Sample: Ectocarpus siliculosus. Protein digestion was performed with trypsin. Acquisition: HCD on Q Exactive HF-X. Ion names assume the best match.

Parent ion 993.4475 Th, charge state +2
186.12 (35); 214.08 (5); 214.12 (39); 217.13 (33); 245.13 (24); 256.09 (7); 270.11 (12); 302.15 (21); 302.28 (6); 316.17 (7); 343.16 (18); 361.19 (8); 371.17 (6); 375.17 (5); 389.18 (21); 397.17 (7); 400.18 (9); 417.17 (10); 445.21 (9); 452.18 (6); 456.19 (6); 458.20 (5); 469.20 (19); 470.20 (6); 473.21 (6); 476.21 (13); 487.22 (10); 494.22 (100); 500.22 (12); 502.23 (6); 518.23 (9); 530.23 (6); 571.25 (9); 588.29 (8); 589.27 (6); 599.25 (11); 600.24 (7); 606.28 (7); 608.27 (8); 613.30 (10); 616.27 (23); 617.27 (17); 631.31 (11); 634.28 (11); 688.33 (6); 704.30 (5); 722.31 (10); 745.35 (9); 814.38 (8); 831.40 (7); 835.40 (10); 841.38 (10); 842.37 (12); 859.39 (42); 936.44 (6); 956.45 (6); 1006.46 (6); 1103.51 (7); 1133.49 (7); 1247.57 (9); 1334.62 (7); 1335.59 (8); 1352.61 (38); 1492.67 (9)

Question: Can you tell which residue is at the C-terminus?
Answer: S = serine.

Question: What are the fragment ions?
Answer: 397.17 -> y4, 494.22 -> y5 +P, 608.27 -> y6 +N, 722.31 -> y8 +GG, 835.40 -> y9 +L, 936.44 -> y10 +T, 1352.61 -> y14, 214.12 -> b2 +NV, 343.16 -> b3 +E, 400.18 -> b4 +G, 487.22 -> b5 +S, 634.28 -> b6 +F, 1492.67 -> b15, 476.21 -> y5-H2O, 704.30 -> y8-H2O, 1335.59 -> y14-NH3, 469.20 -> b5-H2O, 616.27 -> b6-H2O, 1133.49 -> b11-H2O, 186.12 -> a2, 217.13 -> int. FP-CO, 245.13 -> int. FP, 270.11 -> int. PGD, 302.15 -> int. FPG, 389.18 -> int. GSFP, 417.17 -> int. FPGD, 518.23 -> int. PGDFT, 631.31 -> int. PGDFTL

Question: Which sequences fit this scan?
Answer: NVEGSFPGDFTLGGNPFGSS [0.99]

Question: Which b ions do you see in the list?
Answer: b2, b3, b4, b5, b6 and b15.